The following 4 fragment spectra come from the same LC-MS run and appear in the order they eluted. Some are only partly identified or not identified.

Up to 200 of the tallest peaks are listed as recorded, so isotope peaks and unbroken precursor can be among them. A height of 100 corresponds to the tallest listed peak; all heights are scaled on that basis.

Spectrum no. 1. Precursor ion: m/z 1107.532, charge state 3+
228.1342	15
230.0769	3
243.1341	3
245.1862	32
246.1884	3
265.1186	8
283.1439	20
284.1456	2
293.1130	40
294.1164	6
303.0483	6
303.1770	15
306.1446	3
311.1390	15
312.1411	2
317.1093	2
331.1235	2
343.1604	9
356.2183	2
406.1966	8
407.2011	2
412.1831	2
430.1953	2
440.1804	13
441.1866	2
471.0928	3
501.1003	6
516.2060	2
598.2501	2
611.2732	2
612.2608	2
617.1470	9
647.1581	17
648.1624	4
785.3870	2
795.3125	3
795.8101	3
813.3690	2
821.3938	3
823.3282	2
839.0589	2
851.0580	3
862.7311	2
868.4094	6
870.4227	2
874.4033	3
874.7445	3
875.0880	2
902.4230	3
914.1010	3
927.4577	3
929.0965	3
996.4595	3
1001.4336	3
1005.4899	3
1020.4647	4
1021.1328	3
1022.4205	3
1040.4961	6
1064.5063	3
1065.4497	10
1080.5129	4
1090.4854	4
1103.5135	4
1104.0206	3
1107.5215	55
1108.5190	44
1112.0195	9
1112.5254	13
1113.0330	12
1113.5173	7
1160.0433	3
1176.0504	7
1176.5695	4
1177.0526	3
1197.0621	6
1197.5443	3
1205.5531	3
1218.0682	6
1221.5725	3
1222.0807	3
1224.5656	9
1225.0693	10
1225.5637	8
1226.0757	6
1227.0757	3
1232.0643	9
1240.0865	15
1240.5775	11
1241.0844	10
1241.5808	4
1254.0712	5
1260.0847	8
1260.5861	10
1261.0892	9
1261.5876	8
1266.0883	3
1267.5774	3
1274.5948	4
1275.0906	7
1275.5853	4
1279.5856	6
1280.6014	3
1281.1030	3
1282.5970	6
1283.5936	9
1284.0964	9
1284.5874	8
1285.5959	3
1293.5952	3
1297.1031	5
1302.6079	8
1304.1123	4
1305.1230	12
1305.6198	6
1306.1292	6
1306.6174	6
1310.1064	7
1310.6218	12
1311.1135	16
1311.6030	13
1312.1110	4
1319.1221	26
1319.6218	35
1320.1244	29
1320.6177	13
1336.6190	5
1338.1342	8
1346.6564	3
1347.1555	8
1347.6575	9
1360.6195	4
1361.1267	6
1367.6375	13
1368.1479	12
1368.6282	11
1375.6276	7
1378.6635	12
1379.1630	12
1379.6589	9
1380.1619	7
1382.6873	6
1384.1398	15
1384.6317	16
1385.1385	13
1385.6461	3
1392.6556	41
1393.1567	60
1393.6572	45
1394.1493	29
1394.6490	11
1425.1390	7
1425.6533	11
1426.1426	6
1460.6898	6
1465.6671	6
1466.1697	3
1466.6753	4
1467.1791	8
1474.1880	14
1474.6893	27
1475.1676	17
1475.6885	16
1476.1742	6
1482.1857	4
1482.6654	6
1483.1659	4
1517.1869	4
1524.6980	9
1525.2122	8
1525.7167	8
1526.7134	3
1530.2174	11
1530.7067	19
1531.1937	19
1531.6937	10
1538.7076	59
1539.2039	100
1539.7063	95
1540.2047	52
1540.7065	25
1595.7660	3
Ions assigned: no ion series assigned
Likeliest peptide: no peptide assigned

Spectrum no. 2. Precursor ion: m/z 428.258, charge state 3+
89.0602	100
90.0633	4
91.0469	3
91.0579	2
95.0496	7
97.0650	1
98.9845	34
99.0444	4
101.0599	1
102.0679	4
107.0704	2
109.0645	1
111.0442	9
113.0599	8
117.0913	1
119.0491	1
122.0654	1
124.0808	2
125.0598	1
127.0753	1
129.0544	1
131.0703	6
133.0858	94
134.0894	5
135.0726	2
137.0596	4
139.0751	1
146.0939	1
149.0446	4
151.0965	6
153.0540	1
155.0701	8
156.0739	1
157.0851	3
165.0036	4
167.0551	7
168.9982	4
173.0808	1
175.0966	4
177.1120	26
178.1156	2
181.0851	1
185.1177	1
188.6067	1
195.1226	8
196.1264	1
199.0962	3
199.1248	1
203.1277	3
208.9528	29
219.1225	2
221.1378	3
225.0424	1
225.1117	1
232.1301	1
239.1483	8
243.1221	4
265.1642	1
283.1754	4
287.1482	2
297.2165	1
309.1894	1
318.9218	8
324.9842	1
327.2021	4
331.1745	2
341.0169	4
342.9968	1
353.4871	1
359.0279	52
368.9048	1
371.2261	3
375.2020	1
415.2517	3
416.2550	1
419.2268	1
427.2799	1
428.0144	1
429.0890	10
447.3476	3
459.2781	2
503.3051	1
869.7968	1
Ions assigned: no ion series assigned
Likeliest peptide: no peptide assigned

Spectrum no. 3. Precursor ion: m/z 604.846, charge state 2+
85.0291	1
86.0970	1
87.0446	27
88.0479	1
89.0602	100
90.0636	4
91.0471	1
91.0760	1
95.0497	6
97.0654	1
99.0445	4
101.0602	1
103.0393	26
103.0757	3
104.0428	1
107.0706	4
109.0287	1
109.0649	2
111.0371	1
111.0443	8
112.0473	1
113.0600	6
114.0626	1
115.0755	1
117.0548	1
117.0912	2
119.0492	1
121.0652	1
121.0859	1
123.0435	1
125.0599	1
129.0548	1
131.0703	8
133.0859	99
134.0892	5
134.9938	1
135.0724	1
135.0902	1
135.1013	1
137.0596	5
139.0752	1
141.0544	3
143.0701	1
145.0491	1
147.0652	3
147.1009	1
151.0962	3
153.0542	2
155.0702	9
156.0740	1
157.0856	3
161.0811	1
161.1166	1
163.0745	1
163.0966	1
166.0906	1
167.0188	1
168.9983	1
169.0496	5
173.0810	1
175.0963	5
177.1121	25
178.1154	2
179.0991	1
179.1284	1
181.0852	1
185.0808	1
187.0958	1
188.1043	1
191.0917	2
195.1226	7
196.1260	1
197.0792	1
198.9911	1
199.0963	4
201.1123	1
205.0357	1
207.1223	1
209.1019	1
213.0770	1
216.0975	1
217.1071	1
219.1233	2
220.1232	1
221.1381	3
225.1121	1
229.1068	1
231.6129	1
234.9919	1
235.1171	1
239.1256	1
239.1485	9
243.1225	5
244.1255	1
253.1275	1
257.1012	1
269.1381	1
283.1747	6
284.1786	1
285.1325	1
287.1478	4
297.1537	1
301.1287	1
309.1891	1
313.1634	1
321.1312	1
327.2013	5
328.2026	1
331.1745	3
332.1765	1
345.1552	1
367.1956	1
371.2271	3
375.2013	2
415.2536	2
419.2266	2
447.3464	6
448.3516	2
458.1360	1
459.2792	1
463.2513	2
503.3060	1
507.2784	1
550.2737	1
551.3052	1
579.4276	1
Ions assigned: no ion series assigned
Likeliest peptide: unassigned

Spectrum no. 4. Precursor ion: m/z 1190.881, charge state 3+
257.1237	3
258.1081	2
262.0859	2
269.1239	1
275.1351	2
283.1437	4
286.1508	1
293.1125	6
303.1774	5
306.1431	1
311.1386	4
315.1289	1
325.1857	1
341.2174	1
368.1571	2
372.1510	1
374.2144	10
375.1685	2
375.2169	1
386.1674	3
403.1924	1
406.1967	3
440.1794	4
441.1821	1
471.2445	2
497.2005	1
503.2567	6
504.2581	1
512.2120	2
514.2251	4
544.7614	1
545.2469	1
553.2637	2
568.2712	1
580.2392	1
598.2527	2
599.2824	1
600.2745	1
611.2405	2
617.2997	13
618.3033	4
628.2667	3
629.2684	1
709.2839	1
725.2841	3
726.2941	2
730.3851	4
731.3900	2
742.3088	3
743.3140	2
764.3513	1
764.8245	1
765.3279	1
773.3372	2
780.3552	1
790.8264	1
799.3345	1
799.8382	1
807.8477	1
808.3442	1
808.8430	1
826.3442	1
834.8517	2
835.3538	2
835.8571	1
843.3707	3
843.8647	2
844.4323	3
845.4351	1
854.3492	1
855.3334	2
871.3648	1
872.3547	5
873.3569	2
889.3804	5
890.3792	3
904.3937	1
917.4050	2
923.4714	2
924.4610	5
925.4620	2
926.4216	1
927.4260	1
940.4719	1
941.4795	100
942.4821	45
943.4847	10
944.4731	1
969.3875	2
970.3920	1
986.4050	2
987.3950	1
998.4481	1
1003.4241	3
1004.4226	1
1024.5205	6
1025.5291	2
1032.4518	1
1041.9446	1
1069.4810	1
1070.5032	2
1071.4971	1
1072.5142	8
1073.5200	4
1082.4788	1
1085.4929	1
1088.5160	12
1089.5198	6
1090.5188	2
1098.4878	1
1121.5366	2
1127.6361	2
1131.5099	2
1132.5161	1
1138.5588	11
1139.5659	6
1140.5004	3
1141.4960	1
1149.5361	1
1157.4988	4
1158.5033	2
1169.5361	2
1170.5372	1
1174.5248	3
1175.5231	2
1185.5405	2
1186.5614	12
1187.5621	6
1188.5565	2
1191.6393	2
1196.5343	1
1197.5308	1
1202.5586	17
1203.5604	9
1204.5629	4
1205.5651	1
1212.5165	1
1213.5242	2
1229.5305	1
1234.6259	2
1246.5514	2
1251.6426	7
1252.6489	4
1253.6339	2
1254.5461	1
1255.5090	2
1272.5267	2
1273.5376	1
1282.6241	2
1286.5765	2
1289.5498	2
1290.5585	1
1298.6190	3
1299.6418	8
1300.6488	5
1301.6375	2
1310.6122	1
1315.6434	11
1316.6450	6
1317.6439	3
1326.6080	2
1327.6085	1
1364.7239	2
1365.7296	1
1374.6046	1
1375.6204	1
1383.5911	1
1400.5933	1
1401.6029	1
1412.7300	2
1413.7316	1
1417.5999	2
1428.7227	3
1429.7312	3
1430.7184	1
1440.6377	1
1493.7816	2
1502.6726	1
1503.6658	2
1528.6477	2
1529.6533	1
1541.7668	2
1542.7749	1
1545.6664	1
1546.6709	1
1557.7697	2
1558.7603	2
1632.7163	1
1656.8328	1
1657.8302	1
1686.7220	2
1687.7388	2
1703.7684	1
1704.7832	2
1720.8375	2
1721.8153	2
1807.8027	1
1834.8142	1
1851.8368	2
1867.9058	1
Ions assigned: no ion series assigned
Likeliest peptide: unassigned

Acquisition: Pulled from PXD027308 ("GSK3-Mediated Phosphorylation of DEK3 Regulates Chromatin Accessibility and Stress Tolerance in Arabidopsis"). The sample was prepared from Arabidopsis thaliana. Experimental condition: material: seedling nuclei; time: 10 days old; genotype: DEK3 T313D-GFP (phospho-mimic); treatment: GFP immunoprecipitation; extract: anti-GFP pull-down of cross-linked nuclear extract. Peptides were produced with trypsin as the protease. The mass spectrometer used was Q Exactive, with HCD as the fragmentation method.